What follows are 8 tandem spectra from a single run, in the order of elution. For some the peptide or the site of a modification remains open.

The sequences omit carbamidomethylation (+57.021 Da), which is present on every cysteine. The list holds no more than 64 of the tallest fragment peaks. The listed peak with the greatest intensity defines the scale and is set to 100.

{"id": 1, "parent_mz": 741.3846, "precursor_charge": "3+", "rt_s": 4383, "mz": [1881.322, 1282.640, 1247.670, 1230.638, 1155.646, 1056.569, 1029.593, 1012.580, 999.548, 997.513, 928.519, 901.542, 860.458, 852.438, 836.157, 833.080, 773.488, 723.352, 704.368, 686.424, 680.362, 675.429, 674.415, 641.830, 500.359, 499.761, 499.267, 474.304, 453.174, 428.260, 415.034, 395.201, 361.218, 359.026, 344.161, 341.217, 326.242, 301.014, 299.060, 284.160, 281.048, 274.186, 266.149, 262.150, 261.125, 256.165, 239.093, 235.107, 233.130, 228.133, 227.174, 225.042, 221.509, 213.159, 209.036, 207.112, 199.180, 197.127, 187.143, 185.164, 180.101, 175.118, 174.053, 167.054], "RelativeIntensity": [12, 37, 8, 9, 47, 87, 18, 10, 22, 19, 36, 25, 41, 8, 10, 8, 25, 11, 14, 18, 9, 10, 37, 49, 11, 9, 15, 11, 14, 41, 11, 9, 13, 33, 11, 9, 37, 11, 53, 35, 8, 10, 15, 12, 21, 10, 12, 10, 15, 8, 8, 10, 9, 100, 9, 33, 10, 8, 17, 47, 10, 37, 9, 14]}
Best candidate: LSTLM[Oxidation]LTYPSTHGVFEPGVR selected as M+1 (90%)
Bonds covered: 8 of 19
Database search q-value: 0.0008
Protein: Glycine dehydrogenase (decarboxylating) (gcvP, A0A0K2G6R6)
Assignments: 175.118 -> y1 +R, 274.186 -> y2 +V, 428.260 -> y4 +PG, 704.368 -> y6 +FE, 860.458 -> y8 +GV, 997.513 -> y9 +H, 499.267 -> y9^2+, 1282.640 -> y12 +PST, 641.830 -> y12^2+, 723.352 -> y13^2+ +Y, 284.160 -> b3-H2O, 395.201 -> int(THGV)

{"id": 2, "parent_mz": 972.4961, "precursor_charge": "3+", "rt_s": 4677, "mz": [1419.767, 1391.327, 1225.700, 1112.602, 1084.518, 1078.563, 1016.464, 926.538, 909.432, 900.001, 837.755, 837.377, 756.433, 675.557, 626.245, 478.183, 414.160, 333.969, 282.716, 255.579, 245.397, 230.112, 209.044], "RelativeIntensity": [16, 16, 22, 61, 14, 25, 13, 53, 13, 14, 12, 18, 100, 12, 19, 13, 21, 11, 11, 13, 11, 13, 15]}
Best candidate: QTSDQTVLQDHEIGHIWGIPAGTLAAR selected as M+1 (85%)
Bonds covered: 5 of 26
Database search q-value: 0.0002
Protein: Uncharacterized protein (NITMOv2_2530, A0A0K2GDC5)
Assignments: 756.433 -> y8, 926.538 -> y10 +GI, 1225.700 -> y12 +IW, 1419.767 -> y14 +GH, 230.112 -> b2 +QT, 414.160 -> b4-H2O

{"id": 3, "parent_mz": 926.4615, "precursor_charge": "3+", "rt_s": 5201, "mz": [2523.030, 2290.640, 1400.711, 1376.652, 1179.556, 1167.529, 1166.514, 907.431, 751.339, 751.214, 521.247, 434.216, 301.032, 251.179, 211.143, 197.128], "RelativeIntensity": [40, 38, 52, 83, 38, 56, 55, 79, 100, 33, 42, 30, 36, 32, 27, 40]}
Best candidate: KTGQWLLTGSQEAPLMQGVTESMAGR selected as M+1 (60%)
Assignments: 434.216 -> y4, 521.247 -> y5 +S, 751.339 -> y7 +TE, 907.431 -> y9 +GV, 1166.514 -> y11 +MQ, 1376.652 -> y13 +PL, 1400.711 -> b13, 211.143 -> int(PL)

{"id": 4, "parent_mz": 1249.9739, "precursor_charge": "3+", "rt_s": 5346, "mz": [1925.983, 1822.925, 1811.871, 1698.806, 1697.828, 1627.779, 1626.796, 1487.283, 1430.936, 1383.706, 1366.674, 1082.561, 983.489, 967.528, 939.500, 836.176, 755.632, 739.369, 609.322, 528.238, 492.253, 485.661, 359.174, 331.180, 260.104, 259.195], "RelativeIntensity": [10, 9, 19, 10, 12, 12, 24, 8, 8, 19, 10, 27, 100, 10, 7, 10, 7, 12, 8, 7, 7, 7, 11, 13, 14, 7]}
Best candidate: MAGVGGQGVVTGSHILSTAVINAGGESTIVPFYGSEKR selected as M+1 (90%)
Bonds covered: 10 of 37
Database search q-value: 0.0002
Protein: 2-oxoglutarate:ferredoxin oxidoreductase, gamma subunit (forC, A0A0K2G856)
Assignments: 739.369 -> y6, 983.489 -> y8 +PF, 492.253 -> y8^2+, 1082.561 -> y9 +V, 1383.706 -> y12 +STI, 1626.796 -> y15 +GGE, 1697.828 -> y16 +A, 1811.871 -> y17 +N, 260.104 -> b3 +MAG, 359.174 -> b4 +V, 1822.925 -> b20, 1366.674 -> y12-NH3, 1487.283 -> y29-NH3^2+

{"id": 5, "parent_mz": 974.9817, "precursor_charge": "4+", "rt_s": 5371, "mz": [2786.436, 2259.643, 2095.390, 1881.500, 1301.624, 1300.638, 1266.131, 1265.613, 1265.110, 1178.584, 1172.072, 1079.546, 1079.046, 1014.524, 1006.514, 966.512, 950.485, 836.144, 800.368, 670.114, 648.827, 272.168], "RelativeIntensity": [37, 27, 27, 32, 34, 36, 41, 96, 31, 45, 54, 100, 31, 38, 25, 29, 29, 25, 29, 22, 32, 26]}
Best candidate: ANLPQREPEM[Oxidation]LAWWEQQQLYEQIQQAGQGRPR selected as M+2 (55%)
Assignments: 272.168 -> y2 +PR, 950.485 -> y16^2+, 1014.524 -> y17^2+ +Q, 1079.046 -> y18^2+ +E, 1172.072 -> y19^2+ +W, 1265.110 -> y20^2+ +W, 1300.638 -> y21^2+ +A, 1079.546 -> y18^2+ M+1, 1265.613 -> y20^2+ M+1

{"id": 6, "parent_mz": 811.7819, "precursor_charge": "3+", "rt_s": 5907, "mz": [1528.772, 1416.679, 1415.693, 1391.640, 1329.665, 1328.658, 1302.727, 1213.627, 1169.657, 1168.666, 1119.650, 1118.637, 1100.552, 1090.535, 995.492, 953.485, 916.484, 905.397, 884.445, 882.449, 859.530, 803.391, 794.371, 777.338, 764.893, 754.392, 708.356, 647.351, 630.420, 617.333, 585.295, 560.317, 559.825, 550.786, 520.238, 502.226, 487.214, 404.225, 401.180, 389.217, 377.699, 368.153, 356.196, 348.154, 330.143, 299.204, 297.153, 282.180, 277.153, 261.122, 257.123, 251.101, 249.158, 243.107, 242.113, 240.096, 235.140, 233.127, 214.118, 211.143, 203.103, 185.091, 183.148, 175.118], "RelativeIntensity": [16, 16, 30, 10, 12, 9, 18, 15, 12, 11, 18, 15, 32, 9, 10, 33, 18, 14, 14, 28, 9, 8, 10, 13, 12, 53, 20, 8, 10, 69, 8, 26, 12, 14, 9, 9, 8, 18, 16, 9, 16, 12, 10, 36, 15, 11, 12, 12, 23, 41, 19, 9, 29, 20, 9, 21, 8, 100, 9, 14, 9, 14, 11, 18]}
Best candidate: GKDQVGFAIITPSPYIDLGVLTK selected as M+1 (65%)
Assignments: 630.420 -> y6, 1118.637 -> y10, 559.825 -> y10^2+, 1302.727 -> y12 +PS, 585.295 -> b6, 803.391 -> b8 +FA, 916.484 -> b9 +I, 1119.650 -> y10 M+1

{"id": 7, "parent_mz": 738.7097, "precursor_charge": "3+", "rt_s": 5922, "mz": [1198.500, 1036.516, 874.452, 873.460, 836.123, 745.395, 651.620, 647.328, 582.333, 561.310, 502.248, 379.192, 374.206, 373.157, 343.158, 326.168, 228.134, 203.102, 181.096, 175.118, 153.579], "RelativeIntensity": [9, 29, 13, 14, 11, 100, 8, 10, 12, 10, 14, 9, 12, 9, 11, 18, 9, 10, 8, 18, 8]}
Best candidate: ISTTYGVDVGAIYQPSSWLR selected as M+1 (90%)
Bonds covered: 5 of 19
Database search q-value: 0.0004
Protein: PorV/PorQ family protein (NITMOv2_2288, A0A0K2GCV8)
Assignments: 175.118 -> y1 +R, 561.310 -> y4 +SWL, 745.395 -> y6 +PS, 873.460 -> y7 +Q, 1036.516 -> y8 +Y, 203.102 -> int(TT), 228.134 -> int(VGA), 343.158 -> int(DVGA)

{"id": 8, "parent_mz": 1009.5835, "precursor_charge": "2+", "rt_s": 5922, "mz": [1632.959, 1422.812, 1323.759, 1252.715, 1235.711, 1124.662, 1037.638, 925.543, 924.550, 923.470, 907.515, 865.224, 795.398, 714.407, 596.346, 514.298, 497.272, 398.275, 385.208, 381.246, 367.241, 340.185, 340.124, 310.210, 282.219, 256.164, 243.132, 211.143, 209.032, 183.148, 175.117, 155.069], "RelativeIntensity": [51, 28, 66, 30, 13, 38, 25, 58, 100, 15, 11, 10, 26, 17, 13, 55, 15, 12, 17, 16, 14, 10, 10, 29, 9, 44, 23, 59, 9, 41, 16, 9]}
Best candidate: AALEPIVAQSLPISLPLER selected as M+1 (99%)
Bonds covered: 11 of 18
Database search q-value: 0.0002
Protein: RNA 2',3'-cyclic phosphodiesterase (NITMOv2_2524, A0A0K2GEC6)
Assignments: 175.117 -> y1 +R, 514.298 -> y4 +PLE, 714.407 -> y6 +SL, 924.550 -> y8 +PI, 1037.638 -> y9 +L, 1124.662 -> y10 +S, 1252.715 -> y11 +Q, 1323.759 -> y12 +A, 1422.812 -> y13 +V, 1632.959 -> y15 +PI, 256.164 -> b3 +AAL, 385.208 -> b4 +E, 497.272 -> y4-NH3, 907.515 -> y8-NH3, 1235.711 -> y11-NH3, 183.148 -> int(PI-CO), 211.143 -> int(PI), 243.132 -> int(LE), 310.210 -> int(PIV), 340.185 -> int(LEP), 381.246 -> int(PIVA)

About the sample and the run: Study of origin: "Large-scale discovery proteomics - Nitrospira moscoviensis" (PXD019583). Biological source: Nitrospira moscoviensis. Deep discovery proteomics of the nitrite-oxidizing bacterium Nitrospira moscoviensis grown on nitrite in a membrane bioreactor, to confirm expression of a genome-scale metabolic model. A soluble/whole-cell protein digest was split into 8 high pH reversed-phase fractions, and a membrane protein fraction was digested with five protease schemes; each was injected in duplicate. The sample: run type: fraction series; strain: M-1; genome: NZ_CP011801.1; material: cells; medium: NOB mineral salts medium with nitrite; setting: membrane bioreactor, steady state; extract: soluble protein fraction, high pH reversed-phase fractionated; fraction: high pH fraction 7. Proteins were digested with trypsin. The spectra were recorded on Q Exactive.